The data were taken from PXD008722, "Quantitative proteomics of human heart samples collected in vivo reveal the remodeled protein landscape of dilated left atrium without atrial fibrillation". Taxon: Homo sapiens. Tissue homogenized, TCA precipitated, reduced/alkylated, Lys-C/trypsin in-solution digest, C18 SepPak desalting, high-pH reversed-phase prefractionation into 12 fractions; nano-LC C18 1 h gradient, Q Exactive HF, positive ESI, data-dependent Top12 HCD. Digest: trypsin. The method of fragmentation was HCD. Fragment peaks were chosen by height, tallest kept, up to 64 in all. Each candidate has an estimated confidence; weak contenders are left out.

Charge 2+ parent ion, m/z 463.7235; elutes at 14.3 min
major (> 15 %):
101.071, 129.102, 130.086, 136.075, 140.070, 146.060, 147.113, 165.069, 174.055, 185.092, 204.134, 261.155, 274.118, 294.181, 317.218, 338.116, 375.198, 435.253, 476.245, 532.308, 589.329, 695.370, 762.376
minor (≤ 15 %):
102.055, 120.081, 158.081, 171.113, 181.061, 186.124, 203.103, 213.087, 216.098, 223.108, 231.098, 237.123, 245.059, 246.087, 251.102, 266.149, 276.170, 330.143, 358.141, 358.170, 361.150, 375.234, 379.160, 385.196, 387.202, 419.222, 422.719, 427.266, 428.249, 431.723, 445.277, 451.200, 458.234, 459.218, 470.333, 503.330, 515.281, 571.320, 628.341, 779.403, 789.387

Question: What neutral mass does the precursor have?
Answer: The neutral mass is 925.432 Da, from (m/z − 1.00728) × 2.

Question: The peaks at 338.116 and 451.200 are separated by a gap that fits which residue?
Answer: The gap comes to 113.084. The residue that fits is leucine or isoleucine (L/I), residue mass 113.084.

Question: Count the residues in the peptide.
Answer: Residue count: 8.

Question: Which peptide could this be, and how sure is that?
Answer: M(+15.99)W(+3.99)ITNGGK, probability 0.90

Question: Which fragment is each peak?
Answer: y(1)-18 129.10, y(1)-17 130.09, y(1) 147.11, y(2)-18 186.12, y(2) 204.13, y(3) 261.16, b(2)-64 274.12, b(2) 338.12, y(4)-17 358.17, y(4) 375.20, b(3)-64 387.20, p-64^2 431.72, b(3) 451.20, y(5)-18 458.23, y(5)-17 459.22, y(5) 476.25, y(6)-18 571.32, y(6) 589.33, y(7)-17 762.38, y(7) 779.40

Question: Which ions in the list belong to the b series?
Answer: b2 and b3.

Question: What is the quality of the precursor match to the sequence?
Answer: Theory gives m/z 463.7237; the error is then -0.3 ppm.